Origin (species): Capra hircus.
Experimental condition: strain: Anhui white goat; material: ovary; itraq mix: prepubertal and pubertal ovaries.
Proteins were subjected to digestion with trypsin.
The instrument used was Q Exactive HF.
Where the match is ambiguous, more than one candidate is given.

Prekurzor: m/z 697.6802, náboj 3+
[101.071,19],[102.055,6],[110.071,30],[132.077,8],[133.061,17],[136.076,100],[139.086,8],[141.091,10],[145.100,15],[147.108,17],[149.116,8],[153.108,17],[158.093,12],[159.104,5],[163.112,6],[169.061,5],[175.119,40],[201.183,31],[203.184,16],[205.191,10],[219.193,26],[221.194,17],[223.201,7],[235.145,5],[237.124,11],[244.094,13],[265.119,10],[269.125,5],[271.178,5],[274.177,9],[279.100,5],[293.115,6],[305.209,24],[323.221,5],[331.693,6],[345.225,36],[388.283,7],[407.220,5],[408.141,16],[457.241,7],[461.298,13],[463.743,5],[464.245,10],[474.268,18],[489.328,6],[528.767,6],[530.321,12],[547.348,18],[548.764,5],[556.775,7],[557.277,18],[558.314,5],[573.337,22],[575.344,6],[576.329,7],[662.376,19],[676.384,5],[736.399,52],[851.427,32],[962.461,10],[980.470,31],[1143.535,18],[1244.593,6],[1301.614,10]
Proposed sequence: NK[+304.2054]DQGTYEDYVEGLR (high)
Error: -1.7 ppm
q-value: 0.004
Order taken from the database: N1-K2, G5-T6, G13-L14
Fragment ions: 101.071 = imm(Q), 102.055 = imm(E), 136.076 = imm(Y), 158.093 = y1-NH3, 175.119 = y1, 237.124 = TY-CO internal, 244.094 = DQ internal, 265.119 = TY internal, 271.178 = y2-NH3, 274.177 = b2++, 279.100 = DY internal, 293.115 = YE internal, 331.693 = b3++, 345.225 = y3, 408.141 = YED internal, 457.241 = y4-NH3, 474.268 = y4, 530.321 = b2-NH3, 547.348 = b2, 573.337 = y5, 662.376 = b3, 736.399 = y6, 851.427 = y7, 962.461 = y8-H2O, 980.470 = y8, 1143.535 = y9, 1301.614 = y11